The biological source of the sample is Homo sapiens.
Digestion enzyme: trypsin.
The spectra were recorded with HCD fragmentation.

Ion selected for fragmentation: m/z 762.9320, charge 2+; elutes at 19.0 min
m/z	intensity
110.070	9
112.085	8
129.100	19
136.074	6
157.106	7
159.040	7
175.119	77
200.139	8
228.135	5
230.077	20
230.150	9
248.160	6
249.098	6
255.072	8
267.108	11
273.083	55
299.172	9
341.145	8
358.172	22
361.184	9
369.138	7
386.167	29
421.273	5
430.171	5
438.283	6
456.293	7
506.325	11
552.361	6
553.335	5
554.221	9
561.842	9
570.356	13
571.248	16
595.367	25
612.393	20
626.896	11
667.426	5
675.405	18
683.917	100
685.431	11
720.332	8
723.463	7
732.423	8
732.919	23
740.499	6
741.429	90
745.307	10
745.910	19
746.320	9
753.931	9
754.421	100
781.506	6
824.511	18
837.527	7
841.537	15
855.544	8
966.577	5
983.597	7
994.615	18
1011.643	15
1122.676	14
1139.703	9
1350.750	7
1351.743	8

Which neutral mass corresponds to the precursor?
1523.849 Da; that is (m/z − 1.00728) times 2.

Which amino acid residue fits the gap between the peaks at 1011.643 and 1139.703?
With a residue mass of 128.059, glutamine (Q) matches the gap of 128.060.

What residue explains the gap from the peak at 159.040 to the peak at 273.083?
Peak-to-peak difference 114.043; matches asparagine (N), residue mass 114.043.

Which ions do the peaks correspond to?
112.085 immonium R-NH3, 159.040 b1, 175.119 y1, 200.139 NI-CO internal, 228.135 NI internal, 230.150 TK internal, 255.072 b2-H2O, 273.083 b2, 299.172 IQG internal, 358.172 a3, 369.138 b3-NH3, 386.167 b3, 421.273 y7(2+), 438.283 PAIR internal, 506.325 y9(2+), 554.221 b5-NH3, 561.842 y10-NH3(2+), 570.356 y10(2+), 571.248 b5, 595.367 y5-NH3, 612.393 y5, 626.896 y11(2+), 675.405 y12-NH3(2+), 683.917 y12(2+), 723.463 y6-NH3, 753.931 parent-H2O(2+), 754.421 parent-NH3(2+), 824.511 y7-NH3, 841.537 y7, 994.615 y9-NH3, 1011.643 y9, 1122.676 y10-NH3, 1139.703 y10, 1350.750 b12, 1351.743 b12 isotope

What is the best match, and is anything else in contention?
(carb)-DNIQGITKPAIRR (almost certain)